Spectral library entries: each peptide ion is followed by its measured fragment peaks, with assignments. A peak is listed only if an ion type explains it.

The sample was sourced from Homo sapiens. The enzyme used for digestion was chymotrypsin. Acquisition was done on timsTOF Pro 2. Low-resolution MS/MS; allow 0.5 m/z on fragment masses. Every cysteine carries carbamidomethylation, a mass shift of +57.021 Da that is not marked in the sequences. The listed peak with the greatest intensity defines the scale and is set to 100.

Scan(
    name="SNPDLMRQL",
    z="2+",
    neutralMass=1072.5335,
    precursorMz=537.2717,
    peak_list=[(274.14, 4, "y4^2"), (397.16, 11, "b4-17"), (399.27, 4, "y3-17"), (416.29, 18, "y3"), (436.77, 81, "y7^2"), (493.78, 4, "y8^2"), (547.33, 43, "y4"), (548.33, 4, "y4 M+1"), (660.41, 54, "y5"), (661.40, 17, "y5 M+1"), (775.42, 38, "y6"), (776.42, 13, "y6 M+1"), (872.47, 100, "y7"), (873.47, 27, "y7 M+1")]
)
Reliability: almost certain, 99%

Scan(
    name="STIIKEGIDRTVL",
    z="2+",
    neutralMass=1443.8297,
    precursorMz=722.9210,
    peak_list=[(302.21, 29, "b3"), (488.35, 15, "y4"), (515.83, 33, "y9^2"), (543.37, 23, "b5"), (557.34, 13, "b10^2"), (572.36, 49, "y10^2"), (603.38, 25, "y5"), (628.90, 20, "y11^2"), (654.41, 15, "b6-18"), (657.39, 78, "b12^2"), (672.42, 23, "b6"), (713.93, 47, "parent-18^2"), (773.47, 77, "y7"), (774.47, 20, "y7 M+1"), (902.50, 100, "y8"), (903.50, 44, "y8 M+1"), (957.51, 13, "b9"), (1030.58, 76, "y9"), (1031.59, 13, "y9 M+1"), (1143.66, 23, "y10"), (1197.61, 14, "b11-17")]
)
Reliability: almost certain, 99%

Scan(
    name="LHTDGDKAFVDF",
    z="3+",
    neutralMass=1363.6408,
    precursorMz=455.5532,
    peak_list=[(352.23, 23, "b3"), (419.74, 20, "b8^2"), (467.25, 16, "b4"), (493.27, 100, "b9^2"), (542.80, 30, "b10^2"), (591.31, 71, "b11-18^2"), (600.31, 91, "b11^2"), (639.29, 41, "b6"), (838.41, 32, "b8")]
)
Reliability: almost certain, 99%

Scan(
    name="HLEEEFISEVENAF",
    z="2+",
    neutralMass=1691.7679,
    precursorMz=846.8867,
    peak_list=[(351.20, 8, "y3"), (463.21, 7, "y4-17"), (480.24, 8, "y4"), (548.78, 18, "b9-18^2"), (562.28, 8, "y5-17"), (579.30, 5, "y5"), (607.31, 21, "b10^2"), (638.30, 14, "b5"), (671.83, 20, "b11^2"), (764.36, 100, "b13^2"), (778.33, 6, "y7-17"), (785.36, 20, "b6"), (795.37, 5, "y7"), (898.43, 57, "b7"), (899.43, 15, "b7 M+1"), (985.46, 10, "b8"), (986.46, 6, "b8 M+1"), (1114.49, 20, "b9"), (1115.49, 8, "b9 M+1"), (1213.55, 14, "b10")]
)
Reliability: almost certain, 99%

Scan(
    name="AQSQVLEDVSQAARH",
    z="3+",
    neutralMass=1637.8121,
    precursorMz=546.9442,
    peak_list=[(451.60, 13, "y12^3"), (454.28, 43, "y4"), (514.28, 13, "b5"), (523.62, 14, "y14^3"), (541.29, 16, "parent-18^3"), (563.31, 34, "y10^2"), (582.34, 47, "y5"), (583.34, 24, "y5 M+1"), (612.84, 63, "y11^2"), (652.33, 14, "y6-17"), (669.36, 100, "y6"), (670.37, 18, "y6 M+1"), (711.38, 16, "y13-18^2"), (720.38, 96, "y13^2"), (768.42, 40, "y7"), (883.44, 57, "y8"), (884.44, 18, "y8 M+1"), (1012.47, 43, "y9"), (1013.47, 26, "y9 M+1"), (1125.54, 36, "y10")]
)
Reliability: almost certain, 99%